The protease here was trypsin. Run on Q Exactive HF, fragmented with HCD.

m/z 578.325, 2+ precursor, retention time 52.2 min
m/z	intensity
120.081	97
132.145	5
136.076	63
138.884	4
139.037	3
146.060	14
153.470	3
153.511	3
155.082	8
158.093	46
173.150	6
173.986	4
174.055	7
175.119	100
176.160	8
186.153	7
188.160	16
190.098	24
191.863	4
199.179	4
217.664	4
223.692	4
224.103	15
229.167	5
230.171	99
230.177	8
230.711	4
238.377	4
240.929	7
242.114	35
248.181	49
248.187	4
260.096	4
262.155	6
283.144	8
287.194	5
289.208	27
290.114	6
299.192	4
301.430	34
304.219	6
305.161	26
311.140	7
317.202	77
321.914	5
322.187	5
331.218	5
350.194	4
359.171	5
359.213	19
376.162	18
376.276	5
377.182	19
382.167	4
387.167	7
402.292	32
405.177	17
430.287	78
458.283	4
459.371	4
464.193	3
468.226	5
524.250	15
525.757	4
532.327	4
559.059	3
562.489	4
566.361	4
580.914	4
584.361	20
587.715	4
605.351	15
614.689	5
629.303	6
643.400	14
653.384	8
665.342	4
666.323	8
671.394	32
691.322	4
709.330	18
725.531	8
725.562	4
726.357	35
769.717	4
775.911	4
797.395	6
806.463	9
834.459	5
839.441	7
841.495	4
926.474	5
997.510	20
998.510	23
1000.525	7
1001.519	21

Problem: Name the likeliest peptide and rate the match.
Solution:
- (tmt)-SIPGSYFR - 99%

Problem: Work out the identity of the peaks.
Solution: 120.081 = immonium F; 136.076 = immonium Y; 155.082 = internal PG; 158.093 = y1-NH3; 175.119 = y1; 224.103 = internal PGS-H2O; 230.171 = whole tag; 242.114 = internal PGS; 283.144 = internal YF-CO; 289.208 = a1; 305.161 = y2-NH3; 311.140 = internal YF; 317.202 = b1; 322.187 = y2; 402.292 = a2; 405.177 = internal PGSY; 430.287 = b2; 468.226 = y3-NH3; 584.361 = b4; 629.303 = y5; 643.400 = a5; 653.384 = b5-H2O; 671.394 = b5; 709.330 = y6-NH3; 726.357 = y6; 806.463 = a6; 834.459 = b6; 839.441 = y7